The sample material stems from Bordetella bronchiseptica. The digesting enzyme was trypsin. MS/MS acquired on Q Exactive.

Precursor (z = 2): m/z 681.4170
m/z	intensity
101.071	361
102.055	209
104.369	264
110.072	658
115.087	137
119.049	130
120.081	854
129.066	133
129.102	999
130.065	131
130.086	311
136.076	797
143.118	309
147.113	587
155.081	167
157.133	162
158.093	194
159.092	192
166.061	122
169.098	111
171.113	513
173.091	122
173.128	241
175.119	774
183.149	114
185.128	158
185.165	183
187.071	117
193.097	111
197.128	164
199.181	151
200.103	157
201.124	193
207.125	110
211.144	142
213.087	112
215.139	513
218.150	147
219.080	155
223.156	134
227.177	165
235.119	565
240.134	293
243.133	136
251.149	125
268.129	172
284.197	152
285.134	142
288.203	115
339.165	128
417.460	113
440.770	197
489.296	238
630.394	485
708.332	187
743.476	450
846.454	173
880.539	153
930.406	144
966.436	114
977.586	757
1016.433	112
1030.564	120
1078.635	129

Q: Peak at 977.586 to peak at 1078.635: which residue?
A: Observed difference: 101.049. Matching residue: threonine (T). Residue mass: 101.048.

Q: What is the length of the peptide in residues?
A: Number of residues: 13.

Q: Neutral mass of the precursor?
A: 1360.819 Da, found by subtracting 1.00728 from the m/z and multiplying the difference by 2.

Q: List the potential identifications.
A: VAITPHIAAISLR [very strong]

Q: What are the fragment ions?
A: 110.072: imm. H | 143.118: a2 | 158.093: y1-NH3 | 171.113: b2 | 175.119: y1 | 284.197: b3 | 288.203: y2 | 440.770: y8++ | 489.296: y9++ | 630.394: y6 | 743.476: y7 | 880.539: y8 | 977.586: y9 | 1078.635: y10

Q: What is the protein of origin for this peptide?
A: Glyoxylate/hydroxypyruvate reductase A (L490_1665, A0ABR4RD89), residues 268 to 280.

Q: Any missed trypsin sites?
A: Missed sites: 0.